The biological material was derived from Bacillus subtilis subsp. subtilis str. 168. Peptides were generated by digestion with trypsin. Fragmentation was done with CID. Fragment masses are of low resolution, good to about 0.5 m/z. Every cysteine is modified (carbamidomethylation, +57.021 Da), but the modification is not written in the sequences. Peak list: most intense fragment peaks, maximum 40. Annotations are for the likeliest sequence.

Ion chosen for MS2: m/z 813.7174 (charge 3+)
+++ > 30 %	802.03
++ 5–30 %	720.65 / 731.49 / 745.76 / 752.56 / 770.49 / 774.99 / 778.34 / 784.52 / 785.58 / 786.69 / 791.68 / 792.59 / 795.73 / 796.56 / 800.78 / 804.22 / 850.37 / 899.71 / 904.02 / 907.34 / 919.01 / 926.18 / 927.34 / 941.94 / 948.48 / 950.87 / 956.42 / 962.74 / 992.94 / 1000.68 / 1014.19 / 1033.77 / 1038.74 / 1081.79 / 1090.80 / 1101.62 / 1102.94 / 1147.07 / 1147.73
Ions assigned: 720.65: b12^2, 752.56: y6, 899.71: y7, 926.18: b15^2, 948.48: b8, 1000.68: y8, 1038.74: y17^2, 1090.80: b18^2, 1101.62: y9, 1147.07: b19^2
Shortlist:
1. SFEDEKLVENFTTM(+15.99)YDTILK	confident
Molecular formula: C109H167N23O38S
Calculated monoisotopic mass: 2438.1563 Da
Precursor mass error: -10.6 ppm
Share of listed intensity explained: 24%
Bonds covered: 9 of 19
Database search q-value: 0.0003
Source protein: Large ribosomal subunit protein uL1 (rplA, Q06797)
Neutral mass: 2438.130 Da
Specificity: one end was not made by the enzyme